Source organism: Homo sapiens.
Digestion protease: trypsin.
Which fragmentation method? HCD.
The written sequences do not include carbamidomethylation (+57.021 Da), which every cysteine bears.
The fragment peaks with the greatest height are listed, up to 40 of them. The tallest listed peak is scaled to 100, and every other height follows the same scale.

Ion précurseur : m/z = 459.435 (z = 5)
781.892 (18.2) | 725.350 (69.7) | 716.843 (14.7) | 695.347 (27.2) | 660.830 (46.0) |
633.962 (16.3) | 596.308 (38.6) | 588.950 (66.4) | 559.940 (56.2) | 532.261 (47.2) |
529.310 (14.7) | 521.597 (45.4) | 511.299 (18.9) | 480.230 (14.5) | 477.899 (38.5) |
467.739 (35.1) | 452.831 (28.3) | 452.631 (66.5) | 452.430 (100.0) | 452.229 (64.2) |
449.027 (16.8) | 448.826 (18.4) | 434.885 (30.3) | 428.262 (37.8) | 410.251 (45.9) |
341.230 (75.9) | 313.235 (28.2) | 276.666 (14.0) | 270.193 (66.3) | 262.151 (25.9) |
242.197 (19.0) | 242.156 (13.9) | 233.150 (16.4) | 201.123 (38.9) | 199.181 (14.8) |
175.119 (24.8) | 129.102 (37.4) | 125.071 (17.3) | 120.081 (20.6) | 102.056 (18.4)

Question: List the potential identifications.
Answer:
1. RLASTSDIEEKENRDSSSLR	0.99

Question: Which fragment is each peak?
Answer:
175.119	y1
467.739	y8++
532.261	y9++
596.308	y10++
660.830	y11++
725.350	y12++
781.892	y13++
521.597	y13+++
559.940	y14+++
588.950	y15+++
270.193	b2
341.230	b3
428.262	b4
529.310	b5
716.843	y12-NH3++
410.251	b4-H2O
511.299	b5-H2O
242.197	a2
313.235	a3
201.123	internal-SL
102.056	imm(E)

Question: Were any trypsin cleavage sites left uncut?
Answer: 3, C-terminal to R1, K11 and R14.

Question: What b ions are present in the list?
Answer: b2, b3, b4 and b5.

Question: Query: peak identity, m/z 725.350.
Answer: m/z 725.350 is identified as y12++, representing the last 12 residues (EEKENRDSSSLR), charge 2+.

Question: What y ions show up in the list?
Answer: y1, y8, y9, y10, y11, y12, y13, y14 and y15.